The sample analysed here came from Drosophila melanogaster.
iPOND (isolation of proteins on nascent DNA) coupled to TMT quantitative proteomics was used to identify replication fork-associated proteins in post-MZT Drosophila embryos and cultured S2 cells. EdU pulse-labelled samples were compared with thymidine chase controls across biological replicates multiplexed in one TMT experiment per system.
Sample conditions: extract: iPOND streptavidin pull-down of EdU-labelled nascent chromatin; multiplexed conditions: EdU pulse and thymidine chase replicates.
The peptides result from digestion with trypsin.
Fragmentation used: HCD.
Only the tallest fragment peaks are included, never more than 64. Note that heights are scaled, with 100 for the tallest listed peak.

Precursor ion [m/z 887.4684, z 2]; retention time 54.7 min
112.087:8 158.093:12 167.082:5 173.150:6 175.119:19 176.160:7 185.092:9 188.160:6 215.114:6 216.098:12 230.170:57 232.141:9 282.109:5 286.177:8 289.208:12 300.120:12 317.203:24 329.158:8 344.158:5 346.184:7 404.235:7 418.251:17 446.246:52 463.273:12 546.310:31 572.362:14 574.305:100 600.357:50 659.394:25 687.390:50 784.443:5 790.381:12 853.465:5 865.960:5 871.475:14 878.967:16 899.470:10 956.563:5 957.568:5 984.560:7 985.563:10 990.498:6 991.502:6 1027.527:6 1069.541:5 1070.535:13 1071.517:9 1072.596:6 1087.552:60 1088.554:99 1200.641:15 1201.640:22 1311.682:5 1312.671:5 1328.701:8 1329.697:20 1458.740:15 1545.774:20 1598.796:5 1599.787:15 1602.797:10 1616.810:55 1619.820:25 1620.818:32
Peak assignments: immonium R-NH3 = 112.09, y1-NH3 = 158.09, int(PS-H2O) = 167.08, y1 = 175.12, int(PS) = 185.09, y2-NH3 = 215.11, int(SQ) = 216.10, cleaved tag = 230.17, y2 = 232.14, a1 = 289.21, b1 = 317.20, y3-NH3 = 329.16, int(SQQ) = 344.16, y3 = 346.18, a2 = 418.25, b2 = 446.25, a3 = 546.31, b3 = 574.31, a4 = 659.39, b4 = 687.39, b5 = 784.44, y7 = 790.38, b6-H2O = 853.47, b6 = 871.48, a7 = 956.56, a7 isotope = 957.57, b7 = 984.56, y9 = 990.50, y9 isotope = 991.50, y10-H2O = 1069.54, y10-NH3 = 1070.54, y10 = 1087.55, y11 = 1200.64, y12 = 1328.70
Putative peptide: (tmt)-SEQLPSISQQTNGR (0.99)
Modifications: a TMT 6/10/11-plex tag on the N-terminus
Chemical formula: C70[13C]4H125N22[15N]O27
Calculated mass: 1772.9220 Da
Precursor error: +0.2 ppm
Explained intensity: 55%
Bonds covered: 10 of 13
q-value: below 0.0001
Species: Drosophila melanogaster
Observed mass: 1772.922 Da
Residues whose order the peaks leave open: S8-T11